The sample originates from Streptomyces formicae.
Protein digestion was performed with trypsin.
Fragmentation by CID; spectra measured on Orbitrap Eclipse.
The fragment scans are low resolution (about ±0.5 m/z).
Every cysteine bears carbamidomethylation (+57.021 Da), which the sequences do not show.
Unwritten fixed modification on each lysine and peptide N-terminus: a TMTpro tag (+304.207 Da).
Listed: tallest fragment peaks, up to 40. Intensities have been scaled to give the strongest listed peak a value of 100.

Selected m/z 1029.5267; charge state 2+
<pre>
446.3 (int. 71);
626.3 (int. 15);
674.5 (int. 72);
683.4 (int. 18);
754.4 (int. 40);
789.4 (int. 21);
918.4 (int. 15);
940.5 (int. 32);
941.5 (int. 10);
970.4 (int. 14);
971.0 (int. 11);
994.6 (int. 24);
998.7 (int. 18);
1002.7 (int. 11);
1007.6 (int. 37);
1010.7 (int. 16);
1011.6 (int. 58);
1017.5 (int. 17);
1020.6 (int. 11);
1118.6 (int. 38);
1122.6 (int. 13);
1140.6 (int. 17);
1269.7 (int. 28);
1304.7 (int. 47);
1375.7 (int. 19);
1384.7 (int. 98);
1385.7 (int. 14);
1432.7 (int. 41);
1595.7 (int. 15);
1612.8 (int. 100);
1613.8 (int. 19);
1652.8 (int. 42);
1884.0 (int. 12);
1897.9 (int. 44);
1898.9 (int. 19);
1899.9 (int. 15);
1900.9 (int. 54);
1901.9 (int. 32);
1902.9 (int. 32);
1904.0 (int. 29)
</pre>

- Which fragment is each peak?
  446.3 (y4) | 626.3 (b3) | 674.5 (y6) | 683.4 (b4) | 754.4 (b5) | 789.4 (y7) | 918.4 (y8) | 940.5 (b6) | 941.5 (b6 iso1) | 1017.5 (y9) | 1020.6 (p-H2O(2+)) | 1118.6 (y10) | 1122.6 (b8-H2O) | 1140.6 (b8) | 1269.7 (b9) | 1304.7 (y11) | 1375.7 (y12) | 1384.7 (b10) | 1385.7 (b10 iso1) | 1432.7 (y13) | 1595.7 (y14) | 1612.8 (b12) | 1613.8 (b12 iso1) | 1652.8 (y15) | 1884.0 (b15)

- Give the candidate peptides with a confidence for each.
  TGYGAWTVEDLDTGLR
How sure: high

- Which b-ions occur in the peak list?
  b3, b4, b5, b6, b8, b9, b10, b12 and b15.

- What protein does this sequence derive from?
  Phosphotransferase (KY5_3096c, A0A291Q9K6), residues 136 to 151; number of other genes with the same peptide: 1.

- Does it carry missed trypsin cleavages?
  No, none.

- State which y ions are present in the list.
  y4, y6, y7, y8, y9, y10, y11, y12, y13, y14 and y15.